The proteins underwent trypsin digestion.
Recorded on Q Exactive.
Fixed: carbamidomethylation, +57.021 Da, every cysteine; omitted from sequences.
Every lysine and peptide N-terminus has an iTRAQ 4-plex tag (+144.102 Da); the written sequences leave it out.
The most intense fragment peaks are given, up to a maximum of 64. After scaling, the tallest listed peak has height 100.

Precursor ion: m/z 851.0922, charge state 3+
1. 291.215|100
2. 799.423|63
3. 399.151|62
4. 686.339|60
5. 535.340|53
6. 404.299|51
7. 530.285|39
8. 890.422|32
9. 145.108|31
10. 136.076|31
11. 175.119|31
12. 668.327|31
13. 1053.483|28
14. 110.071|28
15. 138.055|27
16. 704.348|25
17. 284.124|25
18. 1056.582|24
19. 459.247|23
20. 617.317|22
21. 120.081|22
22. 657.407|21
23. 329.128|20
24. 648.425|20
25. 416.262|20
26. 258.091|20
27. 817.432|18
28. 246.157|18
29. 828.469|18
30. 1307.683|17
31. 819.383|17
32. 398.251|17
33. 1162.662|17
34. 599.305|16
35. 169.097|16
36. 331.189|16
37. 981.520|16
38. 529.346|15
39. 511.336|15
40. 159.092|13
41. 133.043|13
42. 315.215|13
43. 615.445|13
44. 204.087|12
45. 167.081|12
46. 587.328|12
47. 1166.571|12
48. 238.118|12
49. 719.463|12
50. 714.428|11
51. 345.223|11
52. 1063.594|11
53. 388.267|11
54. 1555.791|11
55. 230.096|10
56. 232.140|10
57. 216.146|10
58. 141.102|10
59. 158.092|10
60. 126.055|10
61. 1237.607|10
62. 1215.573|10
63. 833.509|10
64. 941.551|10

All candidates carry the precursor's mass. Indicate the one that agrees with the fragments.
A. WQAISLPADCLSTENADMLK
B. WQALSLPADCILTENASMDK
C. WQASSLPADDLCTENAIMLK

Option C, WQASSLPADDLCTENAIMLK.

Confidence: 0.99
Labelled peaks:
C(cam) immonium	133.043
tag ion	145.108
W immonium	159.092
PAD internal	284.124
y1	291.215
b1	331.189
PADD internal	399.151
y2	404.299
b2	459.247
b3	530.285
y3	535.340
b4-H2O	599.305
b4	617.317
y4	648.425
b5-H2O	686.339
b5	704.348
y5	719.463
b6-H2O	799.423
b6	817.432
y6	833.509
y8	1063.594
b10	1215.573